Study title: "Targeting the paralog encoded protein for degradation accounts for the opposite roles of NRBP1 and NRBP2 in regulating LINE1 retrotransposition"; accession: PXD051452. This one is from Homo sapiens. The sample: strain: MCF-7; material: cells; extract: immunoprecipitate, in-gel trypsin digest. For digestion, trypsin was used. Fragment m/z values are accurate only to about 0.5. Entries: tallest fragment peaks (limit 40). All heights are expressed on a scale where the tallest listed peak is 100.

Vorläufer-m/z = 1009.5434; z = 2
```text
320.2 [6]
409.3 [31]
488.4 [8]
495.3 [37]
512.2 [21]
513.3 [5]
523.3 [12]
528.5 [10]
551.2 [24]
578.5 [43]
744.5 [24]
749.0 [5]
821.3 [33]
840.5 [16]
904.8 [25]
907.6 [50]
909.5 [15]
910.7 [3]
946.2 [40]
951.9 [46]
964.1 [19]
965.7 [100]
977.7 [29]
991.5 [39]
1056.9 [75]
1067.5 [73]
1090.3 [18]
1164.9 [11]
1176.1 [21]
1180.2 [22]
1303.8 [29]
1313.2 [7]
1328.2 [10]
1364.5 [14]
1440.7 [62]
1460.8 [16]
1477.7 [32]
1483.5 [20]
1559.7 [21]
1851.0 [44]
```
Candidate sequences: {"(+26.02)-QATTIIADNIIFLSDQTK": "40%"}
Observed mass: 2017.072 Da
Matched peaks: 523.3 b_5-H2O; 578.5 y_5; 821.3 y_7-NH3; 840.5 b_8; 1067.5 b_10; 1364.5 y_12; 1440.7 b_13; 1460.8 y_13-NH3; 1477.7 y_13